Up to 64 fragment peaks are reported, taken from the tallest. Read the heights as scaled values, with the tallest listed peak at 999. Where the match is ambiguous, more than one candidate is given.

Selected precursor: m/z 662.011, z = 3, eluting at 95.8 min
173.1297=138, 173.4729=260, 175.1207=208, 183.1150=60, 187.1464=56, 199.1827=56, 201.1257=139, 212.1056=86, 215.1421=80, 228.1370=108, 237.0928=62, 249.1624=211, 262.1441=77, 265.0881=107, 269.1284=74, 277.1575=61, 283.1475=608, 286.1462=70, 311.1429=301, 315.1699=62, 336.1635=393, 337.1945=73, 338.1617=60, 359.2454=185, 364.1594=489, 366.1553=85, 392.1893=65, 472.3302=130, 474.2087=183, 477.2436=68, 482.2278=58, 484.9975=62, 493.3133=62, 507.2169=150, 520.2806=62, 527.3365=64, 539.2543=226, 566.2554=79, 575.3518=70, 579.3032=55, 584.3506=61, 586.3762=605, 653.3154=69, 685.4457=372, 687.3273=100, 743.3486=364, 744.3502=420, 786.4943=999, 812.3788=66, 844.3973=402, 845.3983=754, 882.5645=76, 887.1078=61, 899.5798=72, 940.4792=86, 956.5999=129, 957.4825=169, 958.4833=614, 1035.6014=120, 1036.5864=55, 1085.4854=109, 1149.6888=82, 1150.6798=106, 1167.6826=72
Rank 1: FYYIDDPNGLTVNIIAR (99%)
Mods: none
Formula: C92H138N22O27
Calculated monoisotopic mass: 1983.0102 Da
Bond coverage: 11 of 16
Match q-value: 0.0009
Stretches of unproven order: F1-Y2, I4-D6, P7-N8, I15-A16
Peaks accounted for: 175.1207 = y1 | 359.2454 = y3 | 472.3302 = y4 | 586.3762 = y5 | 685.4457 = y6 | 786.4943 = y7 | 899.5798 = y8 | 956.5999 = y9 | 584.3506 = y11^2 | 311.1429 = b2 | 474.2087 = b3 | 1149.6888 = y11-18 | 1150.6798 = y11-17 | 575.3518 = y11-18^2 | 283.1475 = a2 | 269.1284 = internal-PNG | 315.1699 = internal-TVN | 392.1893 = internal-YID | 507.2169 = internal-YIDD

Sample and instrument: Source species: Sus scrofa. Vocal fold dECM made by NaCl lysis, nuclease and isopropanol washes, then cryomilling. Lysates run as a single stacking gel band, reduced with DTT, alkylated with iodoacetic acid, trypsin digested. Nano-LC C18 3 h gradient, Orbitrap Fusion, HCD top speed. Sample details: material: small intestinal submucosa; treatment: decellularized (commercial). Proteolysis was carried out with trypsin. Data acquired on Orbitrap Fusion.